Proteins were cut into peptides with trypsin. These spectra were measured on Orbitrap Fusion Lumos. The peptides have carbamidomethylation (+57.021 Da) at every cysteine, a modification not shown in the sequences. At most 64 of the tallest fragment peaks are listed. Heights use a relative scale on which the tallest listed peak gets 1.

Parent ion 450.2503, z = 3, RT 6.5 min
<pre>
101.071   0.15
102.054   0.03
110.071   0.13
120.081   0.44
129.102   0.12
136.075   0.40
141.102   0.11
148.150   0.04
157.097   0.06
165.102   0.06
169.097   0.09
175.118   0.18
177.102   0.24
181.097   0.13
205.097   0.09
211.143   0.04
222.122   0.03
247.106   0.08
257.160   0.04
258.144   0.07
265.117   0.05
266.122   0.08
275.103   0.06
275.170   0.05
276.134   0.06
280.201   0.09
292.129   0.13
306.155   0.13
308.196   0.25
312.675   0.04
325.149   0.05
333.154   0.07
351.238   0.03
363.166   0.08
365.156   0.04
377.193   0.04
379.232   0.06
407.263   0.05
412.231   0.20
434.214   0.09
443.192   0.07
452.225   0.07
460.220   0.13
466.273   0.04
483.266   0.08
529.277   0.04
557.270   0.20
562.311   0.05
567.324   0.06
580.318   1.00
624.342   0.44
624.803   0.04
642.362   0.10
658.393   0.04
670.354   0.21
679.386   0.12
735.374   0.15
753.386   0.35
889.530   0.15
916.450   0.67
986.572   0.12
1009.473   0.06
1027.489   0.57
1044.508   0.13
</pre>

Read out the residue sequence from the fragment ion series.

Converting the precursor at m/z 450.2503 (3+) to neutral mass gives 1347.729 Da.

y ions, from the C-terminus, starting at water plus a proton (19.018):
y2 275.170: +256.152 = a mass that would fit K + Q
y3 412.231: +137.061 = H
y4 483.266: +71.035 = A
y5 580.318: +97.052 = P
y6 679.386: +99.068 = V
y8 889.530: +210.144 = a mass that would fit L/I + P
y9 986.572: +97.042 = P
What is left from the last y ion to MH+: 362.16 = a gap of unknown composition

b ladder (N-terminus first), start = proton (1.007):
b2 292.129: +291.122 = a mass that would fit Q + Y
b3 363.166: +71.037 = A
b4 460.220: +97.054 = P
b5 557.270: +97.050 = P
b6 670.354: +113.084 = L/I

Together the steps give (291.122 Da)APPLVPAH(256.152 Da), with each open stretch written as its mass. Leu and Ile weigh the same, so both are written L.

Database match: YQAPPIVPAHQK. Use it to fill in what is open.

Gap 291.122 -> YQ (291.122)
Gap 256.152 -> QK (256.154)
Total: 1347.730 Da calculated, 1347.729 Da from the precursor.

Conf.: confident, 99%
Fragment annotation:
  101.071 immonium Q
  110.071 immonium H
  129.102 y1-H2O
  136.075 immonium Y
  257.160 y2-H2O
  258.144 y2-NH3
  275.103 b2-NH3
  275.170 y2
  292.129 b2
  306.155 int(PAH)
  308.196 int(PPI)
  363.166 b3
  379.232 int(APPI)
  407.263 int(PPIV)
  412.231 y3
  434.214 int(PAHQ)
  443.192 b4-NH3
  460.220 b4
  483.266 y4
  529.277 b10-NH3++
  557.270 b5
  580.318 y5
  642.362 a6
  670.354 b6
  679.386 y6
  889.530 y8
  986.572 y9